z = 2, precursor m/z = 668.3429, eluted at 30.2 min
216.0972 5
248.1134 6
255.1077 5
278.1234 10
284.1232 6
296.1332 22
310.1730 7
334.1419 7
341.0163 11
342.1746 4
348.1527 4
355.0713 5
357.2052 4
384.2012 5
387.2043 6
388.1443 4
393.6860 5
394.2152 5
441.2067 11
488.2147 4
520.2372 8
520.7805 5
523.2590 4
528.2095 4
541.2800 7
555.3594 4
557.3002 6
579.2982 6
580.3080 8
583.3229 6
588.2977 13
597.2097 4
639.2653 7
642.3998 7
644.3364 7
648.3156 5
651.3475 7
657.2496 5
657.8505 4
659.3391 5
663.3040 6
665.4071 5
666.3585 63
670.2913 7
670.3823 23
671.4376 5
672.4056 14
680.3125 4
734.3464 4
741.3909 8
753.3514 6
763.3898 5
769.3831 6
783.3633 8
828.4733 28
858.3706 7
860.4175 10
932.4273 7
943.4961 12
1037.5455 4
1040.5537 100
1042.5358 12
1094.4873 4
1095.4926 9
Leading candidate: SAHPDWSPAVIR (0.90)
Molecular formula: C60H90N18O17
Theoretical neutral mass: 1334.6731 Da
Cleavages seen: 5 of 11
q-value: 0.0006
Protein match: Subtilisin-like protease SBT1.6 (SBT1.6, O49607)
Precursor neutral mass: 1334.671 Da
Residues whose order the peaks leave open: S1-H3, P8-R12
Peak identities: [(278.1234, "b3-H2O"), (296.1332, "b3"), (520.7805, "y9(2+)"), (555.3594, "y5"), (580.3080, "y10-H2O(2+)"), (642.3998, "y6"), (659.3391, "parent-H2O(2+)"), (828.4733, "y7"), (943.4961, "y8"), (1040.5537, "y9")]

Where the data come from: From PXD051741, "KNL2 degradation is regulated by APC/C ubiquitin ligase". The sample originates from Arabidopsis thaliana. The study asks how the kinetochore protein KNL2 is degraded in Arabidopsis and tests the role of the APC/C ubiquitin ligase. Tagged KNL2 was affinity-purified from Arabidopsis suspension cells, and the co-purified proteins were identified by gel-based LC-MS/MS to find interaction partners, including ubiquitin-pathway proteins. Recorded for this sample: extract: IgG bead affinity purification, in-gel tryptic digest. Proteins were proteolysed with trypsin. Tandem mass spectra were obtained on maXis.